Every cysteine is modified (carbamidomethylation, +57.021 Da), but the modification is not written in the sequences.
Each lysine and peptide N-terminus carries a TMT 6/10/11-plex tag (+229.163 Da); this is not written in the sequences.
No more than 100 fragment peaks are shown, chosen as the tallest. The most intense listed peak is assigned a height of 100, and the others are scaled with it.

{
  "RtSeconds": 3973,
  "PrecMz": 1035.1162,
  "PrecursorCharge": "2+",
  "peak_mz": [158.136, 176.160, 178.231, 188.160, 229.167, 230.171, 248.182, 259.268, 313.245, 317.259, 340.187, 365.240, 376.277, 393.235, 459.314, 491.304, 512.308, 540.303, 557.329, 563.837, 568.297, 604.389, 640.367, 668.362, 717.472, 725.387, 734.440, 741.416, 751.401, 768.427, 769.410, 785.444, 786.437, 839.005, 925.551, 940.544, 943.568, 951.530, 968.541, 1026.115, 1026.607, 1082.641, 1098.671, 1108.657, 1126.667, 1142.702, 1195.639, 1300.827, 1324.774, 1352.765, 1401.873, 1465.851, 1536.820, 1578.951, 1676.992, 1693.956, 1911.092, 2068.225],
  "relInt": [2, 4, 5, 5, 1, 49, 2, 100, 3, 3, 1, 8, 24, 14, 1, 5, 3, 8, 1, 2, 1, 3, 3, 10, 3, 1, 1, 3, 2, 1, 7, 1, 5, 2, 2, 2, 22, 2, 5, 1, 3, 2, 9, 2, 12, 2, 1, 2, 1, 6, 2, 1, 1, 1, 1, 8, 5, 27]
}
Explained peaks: 376.277: y1 | 491.304: y2 | 604.389: y3 | 717.472: y4 | 943.568: y6 | 1300.827: y7 | 1401.873: y8 | 1676.992: y10 | 839.005: y10^2 | 393.235: b1 | 540.303: b2 | 668.362: b3 | 769.410: b4 | 1126.667: b5 | 563.837: b5^2 | 1352.765: b7 | 1465.851: b8 | 1693.956: b10 | 925.551: y6-H2O | 751.401: b4-H2O | 1108.657: b5-H2O | 365.240: a1 | 512.308: a2 | 640.367: a3 | 741.416: a4 | 1098.671: a5 | 1324.774: a7 | 1026.115: prec-H2O^2 | 1026.607: prec-NH3^2 | 340.187: int PEL | 568.297: int PELLD | 734.440: int FQTK | 230.171: whole tag
Candidate peptides:
* YFQTKPELLDK, 99%
Modifications: only the fixed ones | Chemical formula: C89[13C]12H160N17[15N]3O25 | Intensity explained: 55% | Backbone bonds with an ion: 9 of 10 | From protein: ATP-dependent zinc metalloprotease FtsH (ftsH, P37476) | Species: Bacillus subtilis

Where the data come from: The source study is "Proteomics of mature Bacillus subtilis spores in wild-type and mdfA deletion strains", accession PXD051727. Species sampled: Bacillus subtilis PY79. Sample details: strain: PY79; material: mature spores; extract: high pH reversed-phase peptide fraction; fraction: 6. Digestion of the proteins employed trypsin. The mass spectrometer used for acquisition was Orbitrap Fusion.